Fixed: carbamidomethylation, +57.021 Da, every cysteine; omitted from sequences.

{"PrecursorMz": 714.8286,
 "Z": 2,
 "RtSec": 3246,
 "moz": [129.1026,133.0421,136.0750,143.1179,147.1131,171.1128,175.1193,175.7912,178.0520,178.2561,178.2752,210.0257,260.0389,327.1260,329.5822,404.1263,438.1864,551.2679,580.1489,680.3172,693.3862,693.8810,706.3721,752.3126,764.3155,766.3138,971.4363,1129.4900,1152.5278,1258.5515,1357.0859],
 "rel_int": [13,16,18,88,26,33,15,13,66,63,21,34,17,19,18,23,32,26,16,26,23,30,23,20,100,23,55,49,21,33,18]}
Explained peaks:
  129.1026 y1-H2O
  133.0421 imm C(cam)
  136.0750 imm Y
  143.1179 a2
  147.1131 y1
  171.1128 b2
  438.1864 y3
  551.2679 y4
  680.3172 y5
  971.4363 y7
  1129.4900 y9
  1258.5515 y10
Likeliest peptide: GIEGTYQELCMK
Reliability: 99%
Mods: only the fixed ones
Elemental formula: C60H97N15O21S2
Error: +0.1 ppm
Bond coverage: 7 of 11
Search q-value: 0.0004
Residues whose order the peaks leave open: G1-I2, G4-T5, Y6-Q7, C10-M11

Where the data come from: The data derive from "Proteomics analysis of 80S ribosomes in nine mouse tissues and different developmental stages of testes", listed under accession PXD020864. The analysed material came from Mus musculus. Conditions of this sample: material: testis; time: 4 weeks postnatal; extract: 80S ribosome (monosome) proteins. Peptides were generated by digestion with trypsin. The measurements used Orbitrap Fusion Lumos as the mass spectrometer and HCD for fragmentation.